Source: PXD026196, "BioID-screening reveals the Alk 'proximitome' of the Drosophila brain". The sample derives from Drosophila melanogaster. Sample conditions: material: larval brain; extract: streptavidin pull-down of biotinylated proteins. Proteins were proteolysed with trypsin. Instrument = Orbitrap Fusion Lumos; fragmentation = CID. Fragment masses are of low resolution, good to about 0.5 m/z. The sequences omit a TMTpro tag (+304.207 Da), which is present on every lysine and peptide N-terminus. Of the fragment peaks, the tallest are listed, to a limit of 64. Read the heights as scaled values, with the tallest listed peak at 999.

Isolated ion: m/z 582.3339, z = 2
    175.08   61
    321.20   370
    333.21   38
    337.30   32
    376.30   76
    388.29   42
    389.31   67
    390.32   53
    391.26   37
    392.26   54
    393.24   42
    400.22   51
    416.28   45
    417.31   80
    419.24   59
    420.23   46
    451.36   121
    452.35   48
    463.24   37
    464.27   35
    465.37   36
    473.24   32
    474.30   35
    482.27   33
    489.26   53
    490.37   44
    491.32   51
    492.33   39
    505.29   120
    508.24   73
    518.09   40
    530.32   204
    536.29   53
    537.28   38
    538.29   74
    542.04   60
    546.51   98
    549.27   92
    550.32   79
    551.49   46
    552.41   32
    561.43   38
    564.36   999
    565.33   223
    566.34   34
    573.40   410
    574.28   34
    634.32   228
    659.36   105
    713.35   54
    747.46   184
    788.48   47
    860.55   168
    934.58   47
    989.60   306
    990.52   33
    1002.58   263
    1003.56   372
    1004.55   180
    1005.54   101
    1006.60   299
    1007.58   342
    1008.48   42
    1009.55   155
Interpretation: AEEILER, 0.95
Modifications: only the fixed ones; Calculated mass: 1162.6518 Da; Mass error: +1.2 ppm; Cleavages seen: 6 of 6; Precursor neutral mass: 1162.653 Da
Interpreted peaks: [(573.40, "p-H2O^2"), (321.20, "y5-H2O^2"), (989.60, "b6"), (634.32, "b3"), (530.32, "y4"), (747.46, "b4"), (860.55, "b5"), (505.29, "b2"), (659.36, "y5"), (417.31, "y3"), (376.30, "b1"), (175.08, "y1"), (400.22, "y3-NH3"), (788.48, "y6"), (990.52, "b6 13C")]